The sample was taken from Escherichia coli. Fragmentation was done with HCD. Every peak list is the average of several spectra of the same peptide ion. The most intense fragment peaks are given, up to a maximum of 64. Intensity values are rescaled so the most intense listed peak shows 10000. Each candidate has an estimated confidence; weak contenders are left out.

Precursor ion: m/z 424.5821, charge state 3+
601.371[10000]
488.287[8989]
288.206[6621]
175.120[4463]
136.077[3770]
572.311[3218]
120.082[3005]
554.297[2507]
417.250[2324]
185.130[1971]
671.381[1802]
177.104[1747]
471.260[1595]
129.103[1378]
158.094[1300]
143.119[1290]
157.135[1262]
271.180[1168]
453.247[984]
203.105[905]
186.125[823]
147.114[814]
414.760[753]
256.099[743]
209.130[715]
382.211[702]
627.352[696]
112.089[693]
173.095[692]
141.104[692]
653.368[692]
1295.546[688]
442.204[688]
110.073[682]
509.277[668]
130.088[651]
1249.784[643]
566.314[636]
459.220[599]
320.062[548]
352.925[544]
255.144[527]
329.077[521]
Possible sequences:
1. [+57.0215]-KGIDTVLAELR, probability 0.65
2. KGID[+57.0215]TVLAELR, probability 0.30
3. K[+57.0215]GIDTVLAELR, probability 0.05
Source protein: Large ribosomal subunit protein bL28 (rpmB, P0A7M2)
Location: 62-72
Fragment annotation under the best match: imm R-NH3 = 112.089, int. LA-CO = 157.135, y1-NH3 = 158.094, y1 = 175.120, int. LA = 185.130, b1 = 186.125, y3 2+ = 209.130, y2-NH3 = 271.180, y2 = 288.206, y3 = 417.250, b4-H2O = 453.247, b4 = 471.260, y4 = 488.287, b5-H2O = 554.297, b5 = 572.311, y5 = 601.371, b6-H2O = 653.368, b6 = 671.381